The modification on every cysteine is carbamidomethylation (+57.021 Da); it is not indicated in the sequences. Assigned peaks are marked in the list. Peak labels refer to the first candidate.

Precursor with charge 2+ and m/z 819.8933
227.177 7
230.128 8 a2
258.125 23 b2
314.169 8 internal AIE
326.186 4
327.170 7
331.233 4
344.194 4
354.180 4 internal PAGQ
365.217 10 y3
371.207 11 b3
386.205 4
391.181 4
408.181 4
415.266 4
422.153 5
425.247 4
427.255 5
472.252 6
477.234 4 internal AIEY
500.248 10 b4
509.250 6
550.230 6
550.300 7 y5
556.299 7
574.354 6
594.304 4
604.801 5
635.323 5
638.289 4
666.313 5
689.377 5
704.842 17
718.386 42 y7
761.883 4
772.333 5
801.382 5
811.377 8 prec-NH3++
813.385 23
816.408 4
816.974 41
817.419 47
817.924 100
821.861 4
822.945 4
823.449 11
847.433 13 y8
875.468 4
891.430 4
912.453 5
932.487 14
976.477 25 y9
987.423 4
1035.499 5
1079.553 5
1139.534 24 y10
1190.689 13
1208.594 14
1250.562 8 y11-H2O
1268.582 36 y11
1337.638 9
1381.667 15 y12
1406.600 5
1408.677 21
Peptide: WAIEYEEPAGQAFK
Confidence in the match: 99%
Next best: none in contention
Modified residues: none
Chemical formula: C77H107N17O23
Calculated mass: 1637.7726 Da
Intensity explained: 34%
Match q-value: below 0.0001
Neutral mass: 1637.772 Da
Order not fixed by the main ion series: W1-A2, P8-A9, G10-Q11, A12-K14

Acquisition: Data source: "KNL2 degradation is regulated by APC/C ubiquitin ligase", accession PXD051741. Sampled organism(s): Arabidopsis thaliana. Conditions of this sample: extract: IgG bead affinity purification, in-gel tryptic digest. Enzyme used for proteolysis: trypsin. These spectra were measured on maXis.